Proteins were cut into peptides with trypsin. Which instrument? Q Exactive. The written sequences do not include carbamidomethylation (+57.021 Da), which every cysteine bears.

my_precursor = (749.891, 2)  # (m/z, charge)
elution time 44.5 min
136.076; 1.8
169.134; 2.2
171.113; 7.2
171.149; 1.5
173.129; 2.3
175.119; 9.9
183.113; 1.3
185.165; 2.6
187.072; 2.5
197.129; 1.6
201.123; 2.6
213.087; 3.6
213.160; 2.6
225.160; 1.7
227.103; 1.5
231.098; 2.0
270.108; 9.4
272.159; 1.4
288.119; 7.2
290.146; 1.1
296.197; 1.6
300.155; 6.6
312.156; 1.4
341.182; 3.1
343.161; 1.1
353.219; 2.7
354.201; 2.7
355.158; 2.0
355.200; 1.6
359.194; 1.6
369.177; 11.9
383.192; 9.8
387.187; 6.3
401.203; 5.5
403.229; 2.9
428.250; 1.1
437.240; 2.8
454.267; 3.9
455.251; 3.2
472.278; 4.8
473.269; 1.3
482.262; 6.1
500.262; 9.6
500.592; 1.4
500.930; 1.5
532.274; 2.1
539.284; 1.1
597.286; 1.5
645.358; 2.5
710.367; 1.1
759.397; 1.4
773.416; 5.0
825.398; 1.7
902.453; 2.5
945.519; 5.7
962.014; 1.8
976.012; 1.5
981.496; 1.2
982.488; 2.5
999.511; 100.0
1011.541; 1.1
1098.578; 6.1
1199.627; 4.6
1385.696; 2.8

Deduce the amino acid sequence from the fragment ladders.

The uncharged mass of the precursor at m/z 749.891 (2+) is 1497.767 Da.

y ladder, starting at 19.018 for water plus a proton, read from the C-terminus:
y1 175.119: +156.101 = R
y2 290.146: +115.027 = D
y3 403.229: +113.083 = L/I
y4 532.274: +129.045 = E
y5 645.358: +113.084 = L/I
y6 773.416: +128.058 = Q
y7 902.453: +129.037 = E
y8 999.511: +97.058 = P
y9 1098.578: +99.067 = V
y10 1199.627: +101.049 = T
y 1385.696: +186.069 = possibly W, or A + D, or E + G
From the final y ion to the full peptide (MH+): 113.08 = L/I

Stepping through the b ions from the N-terminus, beginning from a proton (1.007):
b2 171.113: +170.106 = possibly A + V, or G + L/I
b3 300.155: +129.042 = E
b4 401.203: +101.048 = T

Joining the ladders at b 171.113 and y 1385.696: 57.03 = G

It matches IGETVPEQLEIDR, which is 1497.767 Da by calculation. The masses do not tell L from I, so that choice is not read from the ladders.

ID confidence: 99%
Fragment matches:
169.134: internal-VP-28
171.113: b2
173.129: internal-TV-28
175.119: y1
183.113: internal-TV-18
187.072: internal-GE
197.129: internal-VP
201.123: internal-TV
213.087: internal-ET-18
227.103: internal-PE
231.098: internal-ET
270.108: internal-GET-18
272.159: a3
288.119: internal-GET
290.146: y2
300.155: b3
383.192: b4-18
387.187: internal-GETV
401.203: b4
403.229: y3
482.262: b5-18
532.274: y4
597.286: internal-PEQLE
645.358: y5
773.416: y6
902.453: y7
981.496: y8-18
982.488: y8-17
999.511: y8
1098.578: y9
1199.627: y10
1385.696: y12